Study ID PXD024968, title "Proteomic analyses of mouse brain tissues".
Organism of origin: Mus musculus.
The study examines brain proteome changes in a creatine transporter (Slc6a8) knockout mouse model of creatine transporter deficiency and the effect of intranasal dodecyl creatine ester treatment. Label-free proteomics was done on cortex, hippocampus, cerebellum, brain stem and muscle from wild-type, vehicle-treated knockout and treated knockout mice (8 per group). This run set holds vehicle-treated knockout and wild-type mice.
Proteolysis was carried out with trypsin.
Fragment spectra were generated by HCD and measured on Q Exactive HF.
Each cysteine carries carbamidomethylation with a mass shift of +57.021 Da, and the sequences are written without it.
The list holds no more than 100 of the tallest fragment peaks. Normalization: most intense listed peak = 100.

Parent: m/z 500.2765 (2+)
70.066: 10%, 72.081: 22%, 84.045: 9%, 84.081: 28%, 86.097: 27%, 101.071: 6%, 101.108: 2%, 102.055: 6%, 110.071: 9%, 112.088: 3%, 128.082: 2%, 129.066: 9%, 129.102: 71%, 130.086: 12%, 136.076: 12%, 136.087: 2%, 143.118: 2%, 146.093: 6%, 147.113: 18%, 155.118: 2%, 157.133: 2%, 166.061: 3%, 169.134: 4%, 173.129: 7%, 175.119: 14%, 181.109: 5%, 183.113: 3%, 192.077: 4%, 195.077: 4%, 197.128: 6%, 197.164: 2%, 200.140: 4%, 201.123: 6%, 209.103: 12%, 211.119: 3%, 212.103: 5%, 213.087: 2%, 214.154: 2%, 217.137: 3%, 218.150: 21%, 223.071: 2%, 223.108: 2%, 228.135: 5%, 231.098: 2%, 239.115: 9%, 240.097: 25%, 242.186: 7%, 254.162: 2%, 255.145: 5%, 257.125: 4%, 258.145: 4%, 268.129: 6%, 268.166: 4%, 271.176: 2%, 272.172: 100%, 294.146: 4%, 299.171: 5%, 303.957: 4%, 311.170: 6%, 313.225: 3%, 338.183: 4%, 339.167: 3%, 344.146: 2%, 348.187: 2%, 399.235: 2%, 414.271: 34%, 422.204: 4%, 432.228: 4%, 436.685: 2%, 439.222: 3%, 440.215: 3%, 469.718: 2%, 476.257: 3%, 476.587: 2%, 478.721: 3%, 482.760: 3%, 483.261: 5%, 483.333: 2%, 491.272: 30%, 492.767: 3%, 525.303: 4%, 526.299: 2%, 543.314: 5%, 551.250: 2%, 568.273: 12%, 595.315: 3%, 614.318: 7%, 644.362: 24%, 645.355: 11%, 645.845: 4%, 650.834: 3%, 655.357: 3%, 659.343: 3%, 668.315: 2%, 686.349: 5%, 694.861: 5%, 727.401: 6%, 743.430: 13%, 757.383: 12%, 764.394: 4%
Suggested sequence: QQVTEPVAK (prob. 99%)
Mods: none; Molecular formula: C43H74N12O15; Monoisotopic mass: 998.5397 Da; Error: -1.2 ppm; Taxon: Mus musculus
Fragment annotation: 70.066 (imm P), 72.081 (imm V), 84.045 (imm E-18), 84.081 (imm K-17), 101.071 (a1), 101.108 (imm K), 102.055 (imm E), 129.102 (y1-18), 130.086 (y1-17), 147.113 (y1), 200.140 (y2-18), 201.123 (y2-17), 218.150 (y2), 239.115 (b2-18), 240.097 (b2-17), 257.125 (b2), 268.166 (internal PVA), 338.183 (b3-18), 339.167 (b3-17), 414.271 (y4), 440.215 (b4-17), 491.272 (precursor-18^2), 525.303 (y5-18), 543.314 (y5), 568.273 (b5-18), 644.362 (y6), 743.430 (y7), 764.394 (b7-18)